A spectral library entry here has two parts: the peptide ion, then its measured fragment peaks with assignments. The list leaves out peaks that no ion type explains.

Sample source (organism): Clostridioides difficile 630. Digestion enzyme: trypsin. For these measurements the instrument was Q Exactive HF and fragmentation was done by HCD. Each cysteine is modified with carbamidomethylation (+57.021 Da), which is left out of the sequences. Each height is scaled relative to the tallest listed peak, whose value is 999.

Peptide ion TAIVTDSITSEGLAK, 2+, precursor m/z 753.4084
• 129.102 154 (y1-H2O)
• 130.087 46 (y1-NH3)
• 145.097 402 (a2)
• 147.113 137 (y1)
• 173.092 918 (b2)
• 185.165 245 (internal IV-CO)
• 201.124 137 (y2-NH3)
• 213.159 124 (internal IV)
• 218.149 150 (y2)
• 268.166 34 (b3-H2O)
• 286.176 919 (b3)
• 331.233 35 (y3)
• 357.248 39 (a4)
• 385.245 130 (b4)
• 388.255 238 (y4)
• 517.300 35 (y5)
• 604.333 210 (y6)
• 705.380 374 (y7)
• 818.460 189 (y8)
• 905.492 351 (y9)
• 1020.525 458 (y10)
• 1103.558 45 (y11-H2O)
• 1121.569 999 (y11)
• 1202.629 36 (y12-H2O)
• 1220.639 595 (y12)
• 1333.712 55 (y13)
Conf.: 99%

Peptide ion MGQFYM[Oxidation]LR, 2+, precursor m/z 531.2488
• 101.071 426 (Imm-Q)
• 104.053 642 (Imm-M)
• 120.081 999 (Imm-F)
• 136.076 421 (Imm-Y)
• 158.093 88 (y1-NH3)
• 175.119 487 (y1)
• 189.070 97 (b2)
• 317.129 115 (b3)
• 371.240 74 (y3-CH4SO)
• 435.237 75 (y3)
• 534.304 415 (y4-CH4SO)
• 598.296 227 (y4)
• 681.371 504 (y5-CH4SO)
• 745.368 383 (y5)
• 866.452 714 (y7-CH4SO)
• 930.450 145 (y7)
Conf.: 99%

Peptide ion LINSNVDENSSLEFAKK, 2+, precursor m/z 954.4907
• 120.081 72 (Imm-F)
• 129.103 536 (y1-H2O)
• 130.087 69 (y1-NH3)
• 147.114 142 (y1)
• 199.181 869 (a2)
• 200.140 72 (internal AK)
• 202.082 411 (internal NS)
• 227.175 434 (b2)
• 228.135 67 (internal IN)
• 275.208 104 (y2)
• 298.116 58 (internal NSN-H2O)
• 316.125 274 (internal NSN)
• 341.218 235 (b3)
• 346.244 185 (y3)
• 415.193 200 (internal NSNV)
• 429.209 64 (internal INSN)
• 493.316 343 (y4)
• 542.293 63 (b5)
• 622.358 190 (y5)
• 624.336 55 (b6-NH3)
• 735.437 81 (y6)
• 775.869 51 (y14-NH3^2+)
• 784.382 61 (y14^2+)
• 822.475 73 (y7)
• 832.891 108 (y15-NH3^2+)
• 841.395 196 (y15^2+)
• 909.506 191 (y8)
• 1023.549 296 (y9)
• 1152.593 299 (y10)
• 1249.608 73 (y11-H2O)
• 1250.595 75 (y11-NH3)
• 1267.622 999 (y11)
• 1366.688 362 (y12)
• 1480.712 226 (y13)
• 1550.727 53 (y14-NH3)
• 1567.752 206 (y14)
• 1681.826 63 (y15)
Conf.: 99%

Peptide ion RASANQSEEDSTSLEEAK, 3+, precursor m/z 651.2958
• 101.071 112 (Imm-Q)
• 102.055 394 (Imm-E)
• 129.102 426 (y1-H2O)
• 130.086 146 (y1-NH3)
• 147.113 316 (y1)
• 171.077 214 (internal ST-H2O)
• 189.087 122 (internal ST)
• 199.071 306 (internal SE-H2O)
• 200.140 88 (y2-H2O)
• 217.082 147 (internal SE)
• 218.150 343 (y2)
• 228.145 90 (b2)
• 241.083 101 (internal EE-H2O)
• 250.632 144 (b5^2+)
• 259.093 84 (internal EE)
• 314.661 106 (b6^2+)
• 315.177 136 (b3)
• 329.183 136 (y3-H2O)
• 347.192 262 (y3)
• 349.171 571 (b7-H2O^2+)
• 349.668 105 (b7-NH3^2+)
• 358.178 84 (b7^2+)
• 372.179 80 (internal LEE)
• 386.216 470 (b4)
• 413.692 105 (b8-H2O^2+)
• 476.235 498 (y4)
• 500.259 857 (b5)
• 589.321 363 (y5)
• 600.319 134 (a6)
• 628.320 999 (b6)
• 676.353 779 (y6)
• 687.355 104 (a7)
• 697.337 359 (b7-H2O)
• 698.329 112 (b7-NH3)
• 715.351 417 (b7)
• 777.399 481 (y7)
• 816.396 134 (a8)
• 844.391 652 (b8)
• 864.436 533 (y8)
• 973.437 339 (b9)
• 979.453 687 (y9)
• 1088.460 123 (b10)
• 1090.498 84 (y10-H2O)
• 1108.505 512 (y10)
• 1237.553 133 (y11)
• 1324.569 91 (y12)
Conf.: 90%

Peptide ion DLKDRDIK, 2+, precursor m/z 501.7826
• 129.103 999 (y1-H2O)
• 130.087 292 (y1-NH3)
• 147.113 544 (y1)
• 201.123 515 (a2)
• 229.117 34 (b2)
• 242.185 81 (y2-H2O)
• 260.197 627 (y2)
• 372.185 99 (b6^2+)
• 378.720 32 (y6-H2O^2+)
• 387.726 143 (y6^2+)
• 400.230 315 (internal KDR)
• 435.263 62 (y7-H2O^2+)
• 435.758 37 (y7-NH3^2+)
• 444.270 203 (y7^2+)
• 472.238 35 (b4)
• 515.254 91 (internal KDRD)
• 531.323 114 (y4)
• 628.342 325 (b5)
• 629.328 89 (y5-NH3)
• 646.353 342 (y5)
• 726.335 87 (b6-NH3)
• 743.369 702 (b6)
• 756.430 34 (y6-H2O)
• 774.444 348 (y6)
• 828.452 89 (a7)
• 856.444 122 (b7)
Conf.: 99%

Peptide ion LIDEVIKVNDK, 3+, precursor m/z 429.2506
• 102.056 82 (Imm-E)
• 129.103 618 (y1-H2O)
• 130.087 199 (y1-NH3)
• 147.113 222 (y1)
• 199.181 999 (a2)
• 227.176 119 (b2)
• 262.139 160 (y2)
• 344.147 385 (internal DEV)
• 358.161 250 (internal IDE)
• 359.159 91 (y3-NH3)
• 376.183 343 (y3)
• 408.257 162 (y7^2+)
• 463.769 127 (y8-H2O^2+)
• 472.775 134 (y8^2+)
• 475.251 485 (y4)
• 530.289 451 (y9^2+)
• 586.323 52 (y5-NH3)
• 586.831 161 (y10^2+)
• 603.346 687 (y5)
• 698.426 91 (y6-H2O)
• 699.404 92 (y6-NH3)
• 716.430 759 (y6)
• 797.493 42 (y7-H2O)
• 815.498 313 (y7)
• 944.542 82 (y8)
Conf.: 99%